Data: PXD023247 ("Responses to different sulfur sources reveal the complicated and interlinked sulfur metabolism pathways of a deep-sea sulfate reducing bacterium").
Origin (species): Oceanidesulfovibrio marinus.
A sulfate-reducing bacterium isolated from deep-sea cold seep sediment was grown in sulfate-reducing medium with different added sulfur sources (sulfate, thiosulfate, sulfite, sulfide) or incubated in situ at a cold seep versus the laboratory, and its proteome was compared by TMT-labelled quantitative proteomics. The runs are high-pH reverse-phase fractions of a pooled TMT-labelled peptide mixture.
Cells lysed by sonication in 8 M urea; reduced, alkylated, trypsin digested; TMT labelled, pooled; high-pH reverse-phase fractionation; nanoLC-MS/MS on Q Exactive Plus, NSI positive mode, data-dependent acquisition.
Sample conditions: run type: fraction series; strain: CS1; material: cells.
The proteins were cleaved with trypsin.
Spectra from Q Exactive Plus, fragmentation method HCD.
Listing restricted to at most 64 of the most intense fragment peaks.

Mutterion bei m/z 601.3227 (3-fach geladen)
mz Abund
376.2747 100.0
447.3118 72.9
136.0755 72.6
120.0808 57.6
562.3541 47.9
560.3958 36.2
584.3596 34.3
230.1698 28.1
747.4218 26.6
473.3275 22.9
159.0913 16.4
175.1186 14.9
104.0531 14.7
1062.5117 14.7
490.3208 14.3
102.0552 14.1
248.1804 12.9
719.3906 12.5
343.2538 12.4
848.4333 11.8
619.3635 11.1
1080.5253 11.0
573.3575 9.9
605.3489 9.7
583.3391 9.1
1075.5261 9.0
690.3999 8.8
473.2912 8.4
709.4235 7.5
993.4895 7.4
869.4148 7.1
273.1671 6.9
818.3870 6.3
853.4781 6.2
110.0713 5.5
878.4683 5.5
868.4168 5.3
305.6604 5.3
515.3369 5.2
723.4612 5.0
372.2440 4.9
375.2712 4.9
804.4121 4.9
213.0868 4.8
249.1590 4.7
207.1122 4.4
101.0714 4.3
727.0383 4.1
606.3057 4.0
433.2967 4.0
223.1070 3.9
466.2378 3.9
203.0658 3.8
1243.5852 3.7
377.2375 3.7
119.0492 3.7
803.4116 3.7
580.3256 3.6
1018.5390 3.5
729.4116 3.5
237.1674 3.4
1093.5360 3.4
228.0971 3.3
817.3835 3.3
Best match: (tmt)-IFDNETGSFWK(tmt), 99%
Mods: a TMT 6/10/11-plex tag on the N-terminus and a TMT 6/10/11-plex tag on K11; Molecular formula: C79[13C]8H126N16[15N]2O23; Precursor error: +0.6 ppm; Explained intensity: 41%; Cleavages seen: 9 of 10; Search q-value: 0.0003; From protein: Formate dehydrogenase-N subunit alpha (fdnG, A0A6P1ZH23); Observed mass: 1800.946 Da; Stretches of unproven order: G7-S8
Peak identities: 376.2747 = y1+, 120.0808 = F immonium, 562.3541 = y2+, 230.1698 = tag ion, 159.0913 = W immonium, 490.3208 = b2+, 102.0552 = E immonium, 719.3906 = b4+, 343.2538 = b1+, 848.4333 = b5+, 605.3489 = b3+, 1075.5261 = b8-H2O+, 709.4235 = y3+, 273.1671 = y2-NH3++, 853.4781 = y5+, 1093.5360 = b8+